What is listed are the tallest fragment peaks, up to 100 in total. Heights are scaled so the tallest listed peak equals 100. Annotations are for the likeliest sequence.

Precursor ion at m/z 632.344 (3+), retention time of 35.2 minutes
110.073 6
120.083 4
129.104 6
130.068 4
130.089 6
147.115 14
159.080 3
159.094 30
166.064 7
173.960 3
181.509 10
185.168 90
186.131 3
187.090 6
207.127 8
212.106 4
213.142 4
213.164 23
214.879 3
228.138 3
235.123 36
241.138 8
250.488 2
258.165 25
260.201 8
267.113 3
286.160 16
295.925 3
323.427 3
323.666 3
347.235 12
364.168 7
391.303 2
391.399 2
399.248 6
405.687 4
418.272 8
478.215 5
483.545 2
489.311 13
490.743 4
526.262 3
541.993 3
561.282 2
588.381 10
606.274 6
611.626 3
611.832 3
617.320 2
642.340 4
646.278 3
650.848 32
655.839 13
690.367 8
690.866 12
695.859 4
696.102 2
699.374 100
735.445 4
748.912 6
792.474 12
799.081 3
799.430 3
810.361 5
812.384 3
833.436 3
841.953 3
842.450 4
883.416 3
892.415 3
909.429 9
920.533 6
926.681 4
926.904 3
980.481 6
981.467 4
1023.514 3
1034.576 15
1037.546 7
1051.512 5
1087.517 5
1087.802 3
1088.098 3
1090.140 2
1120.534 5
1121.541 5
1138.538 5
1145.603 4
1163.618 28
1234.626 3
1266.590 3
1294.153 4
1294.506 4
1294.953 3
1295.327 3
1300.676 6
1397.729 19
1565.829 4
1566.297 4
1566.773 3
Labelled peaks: 147.115 [y1 +K]; 260.201 [y2 +I]; 347.235 [y3 +S]; 418.272 [y4 +A]; 489.311 [y5 +A]; 588.381 [y6 +V]; 735.445 [y7 +F]; 792.474 [y8 +G]; 920.533 [y9 +Q]; 1034.576 [y10 +N]; 1163.618 [y11 +E]; 1300.676 [y12 +H]; 650.848 [y12 2+]; 1397.729 [y13 +P]; 699.374 [y13 2+]; 748.912 [y14 2+ +V]; 841.953 [y15 2+ +W]; 213.164 [b2 +LV]; 399.248 [b3 +W]; 129.104 [y1-H2O]; 130.089 [y1-NH3]; 1145.603 [y11-H2O]; 642.340 [y12-NH3 2+]; 690.367 [y13-H2O 2+]; 690.866 [y13-NH3 2+]; 833.436 [y15-NH3 2+]; 185.168 [a2]; 159.080 [internal AS]; 207.127 [internal PH-CO]; 235.123 [internal PH]; 258.165 [internal VW-CO]; 267.113 [internal HE]; 286.160 [internal VW]; 364.168 [internal PHE]; 478.215 [internal PHEN]; 606.274 [internal PHENQ]; 110.073 [imm H]; 120.083 [imm F]; 159.094 [imm W]; 842.450 [y15 2+ isotope]
Peptide matches: {"LVWVPHENQGFVAASIK": "99%"}
Formula: C89H135N23O23
Explained intensity: 72%
Bonds covered: 15 of 16
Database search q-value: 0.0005
Neutral mass: 1894.010 Da
Residues whose order the peaks leave open: L1-V2

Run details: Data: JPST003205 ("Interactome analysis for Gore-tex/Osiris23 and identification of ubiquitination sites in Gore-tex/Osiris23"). Sample source (organism): Drosophila melanogaster. The sample: strain: Schneider 2 (S2) cells; material: cultured cells; medium: Sf-900II serum-free medium. Peptides were generated by digestion with trypsin.